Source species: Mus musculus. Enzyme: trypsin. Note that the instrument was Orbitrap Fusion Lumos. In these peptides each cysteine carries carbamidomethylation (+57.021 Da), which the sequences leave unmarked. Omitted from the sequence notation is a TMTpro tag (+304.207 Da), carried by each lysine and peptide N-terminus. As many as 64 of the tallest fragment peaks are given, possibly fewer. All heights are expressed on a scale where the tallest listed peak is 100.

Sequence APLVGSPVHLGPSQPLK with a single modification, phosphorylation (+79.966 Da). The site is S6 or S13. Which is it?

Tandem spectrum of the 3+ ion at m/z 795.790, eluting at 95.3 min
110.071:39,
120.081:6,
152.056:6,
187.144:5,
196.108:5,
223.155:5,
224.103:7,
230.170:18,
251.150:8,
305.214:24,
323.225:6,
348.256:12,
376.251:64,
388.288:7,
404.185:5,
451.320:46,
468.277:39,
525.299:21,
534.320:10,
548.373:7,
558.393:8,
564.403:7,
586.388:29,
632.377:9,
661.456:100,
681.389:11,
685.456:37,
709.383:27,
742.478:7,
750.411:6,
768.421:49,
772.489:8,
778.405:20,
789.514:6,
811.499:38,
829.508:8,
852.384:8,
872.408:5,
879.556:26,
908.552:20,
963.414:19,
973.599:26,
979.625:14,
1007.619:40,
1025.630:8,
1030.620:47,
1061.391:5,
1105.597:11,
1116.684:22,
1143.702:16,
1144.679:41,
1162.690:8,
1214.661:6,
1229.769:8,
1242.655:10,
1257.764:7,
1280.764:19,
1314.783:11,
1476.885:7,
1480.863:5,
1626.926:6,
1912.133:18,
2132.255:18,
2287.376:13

The modified site is S6, giving APLVGS[+79.9663]PVHLGPSQPLK. Putting the modification on S6 matches y6 at 973.599, y7 at 1030.620 and y9 at 1280.764; putting it on S13 does not.

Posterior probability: 99%
Identified fragments: immonium H = 110.071 | int(HL-CO) = 223.155 | int(HL) = 251.150 | intact tag = 305.214 | a1 = 348.256 | b1 = 376.251 | y1 = 451.320 | a3 = 558.393 | y2 = 564.403 | b3 = 586.388 | y9-NH3^2+ = 632.377 | y3 = 661.456 | b4 = 685.456 | b5 = 742.478 | y4-NH3 = 772.489 | y4 = 789.514 | b6-H3PO4 = 811.499 | b7-H3PO4 = 908.552 | y6 = 973.599 | b8-H3PO4 = 1007.619 | y7 = 1030.620 | b8 = 1105.597 | y8 = 1143.702 | b9-H3PO4 = 1144.679 | a9 = 1214.661 | b9 = 1242.655 | b10-H3PO4 = 1257.764 | y9 = 1280.764 | b11-H3PO4 = 1314.783 | y11 = 1476.885 | b14-H3PO4 = 1626.926 | y16-H3PO4 = 1912.133